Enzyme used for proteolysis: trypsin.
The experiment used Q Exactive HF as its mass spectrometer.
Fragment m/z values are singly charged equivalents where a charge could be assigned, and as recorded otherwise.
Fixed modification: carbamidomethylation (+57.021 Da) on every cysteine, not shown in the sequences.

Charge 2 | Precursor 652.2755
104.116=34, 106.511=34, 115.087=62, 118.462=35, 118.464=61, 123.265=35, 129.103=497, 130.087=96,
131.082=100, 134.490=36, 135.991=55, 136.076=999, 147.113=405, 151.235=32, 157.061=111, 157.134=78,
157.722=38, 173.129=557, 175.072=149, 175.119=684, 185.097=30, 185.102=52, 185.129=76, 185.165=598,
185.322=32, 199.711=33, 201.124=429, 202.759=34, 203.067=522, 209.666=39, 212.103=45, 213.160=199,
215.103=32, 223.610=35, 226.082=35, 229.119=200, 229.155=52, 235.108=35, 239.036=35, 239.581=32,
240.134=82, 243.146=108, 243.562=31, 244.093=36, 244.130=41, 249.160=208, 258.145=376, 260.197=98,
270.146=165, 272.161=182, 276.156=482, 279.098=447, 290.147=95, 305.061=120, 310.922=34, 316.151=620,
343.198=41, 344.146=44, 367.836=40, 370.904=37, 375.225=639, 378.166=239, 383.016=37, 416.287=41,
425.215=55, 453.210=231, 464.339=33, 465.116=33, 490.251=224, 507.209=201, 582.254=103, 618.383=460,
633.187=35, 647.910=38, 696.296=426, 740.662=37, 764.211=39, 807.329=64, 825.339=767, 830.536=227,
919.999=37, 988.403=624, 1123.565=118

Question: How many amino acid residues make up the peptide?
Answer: It contains 10 residues.

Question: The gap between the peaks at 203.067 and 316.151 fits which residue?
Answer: The gap equals 113.084 and corresponds to leucine or isoleucine (L/I), which has a residue mass of 113.084.

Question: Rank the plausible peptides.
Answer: SDLYENEYDR - very high, 99%

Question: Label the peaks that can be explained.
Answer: imm Y at 136.076; y6 at 825.339; y1 at 175.119; y7 at 988.403; b3 at 316.151; b2 at 203.067; y5 at 696.296; y3 at 453.210; a2 at 175.072; y4 at 582.254; y2 at 290.147; y6-H2O at 807.329

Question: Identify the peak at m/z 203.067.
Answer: The ion b2 accounts for m/z 203.067: the first 2 residues (SD), charge 1+.

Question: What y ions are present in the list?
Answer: y1, y2, y3, y4, y5, y6 and y7.

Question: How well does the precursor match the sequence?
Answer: 0.0 ppm, based on a calculated m/z of 652.2755.

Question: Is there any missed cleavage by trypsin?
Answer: Zero.